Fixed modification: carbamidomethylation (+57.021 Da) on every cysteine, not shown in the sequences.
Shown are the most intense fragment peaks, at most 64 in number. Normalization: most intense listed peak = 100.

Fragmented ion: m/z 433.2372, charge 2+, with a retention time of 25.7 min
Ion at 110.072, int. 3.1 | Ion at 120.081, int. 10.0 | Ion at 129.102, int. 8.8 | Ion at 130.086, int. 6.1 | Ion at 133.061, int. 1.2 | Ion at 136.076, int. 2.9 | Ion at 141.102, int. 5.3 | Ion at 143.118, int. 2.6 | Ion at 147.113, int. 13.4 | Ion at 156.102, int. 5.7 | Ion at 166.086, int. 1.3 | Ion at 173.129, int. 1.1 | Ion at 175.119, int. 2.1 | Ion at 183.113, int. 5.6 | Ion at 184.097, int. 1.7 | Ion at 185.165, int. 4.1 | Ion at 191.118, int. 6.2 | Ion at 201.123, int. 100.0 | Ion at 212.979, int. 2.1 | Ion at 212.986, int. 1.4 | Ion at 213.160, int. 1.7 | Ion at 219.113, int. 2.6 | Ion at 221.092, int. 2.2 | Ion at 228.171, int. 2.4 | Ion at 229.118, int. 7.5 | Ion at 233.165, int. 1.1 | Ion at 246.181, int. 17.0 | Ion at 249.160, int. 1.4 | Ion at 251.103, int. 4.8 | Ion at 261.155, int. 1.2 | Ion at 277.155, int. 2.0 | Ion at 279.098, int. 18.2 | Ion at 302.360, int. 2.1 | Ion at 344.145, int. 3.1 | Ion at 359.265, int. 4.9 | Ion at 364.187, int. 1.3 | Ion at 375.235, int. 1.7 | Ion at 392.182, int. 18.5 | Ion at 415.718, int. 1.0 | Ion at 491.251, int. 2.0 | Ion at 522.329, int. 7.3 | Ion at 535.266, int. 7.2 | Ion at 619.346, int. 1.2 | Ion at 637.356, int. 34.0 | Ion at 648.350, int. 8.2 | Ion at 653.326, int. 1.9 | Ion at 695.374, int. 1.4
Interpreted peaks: 129.10: y1-H2O, 130.09: y1-NH3, 136.08: imm(Y), 147.11: y1, 185.17: IV-CO internal, 201.12: a2, 213.16: IV internal, 228.17: y2-H2O, 229.12: b2, 246.18: y2, 249.16: YI-CO internal, 251.10: DY-CO internal, 277.16: YI internal, 279.10: DY internal, 344.15: b3, 359.27: y3, 392.18: IDY internal, 491.25: DYIV internal, 522.33: y4, 619.35: y5-H2O, 637.36: y5
Sequence: DIDYIVK (confidence 0.99)
Elemental formula: C40H64N8O13 | Mass error: +0.6 ppm | Matched intensity: 76% | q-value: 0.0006 | Protein: Protein translocase subunit SecA (secA, Q5ZVH7) | Taxon: Legionella pneumophila | Observed mass: 864.460 Da

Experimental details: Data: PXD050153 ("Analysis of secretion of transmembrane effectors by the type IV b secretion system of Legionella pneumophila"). The sample material stems from Legionella pneumophila. The protease used was trypsin. Spectra were recorded on Q Exactive using HCD fragmentation.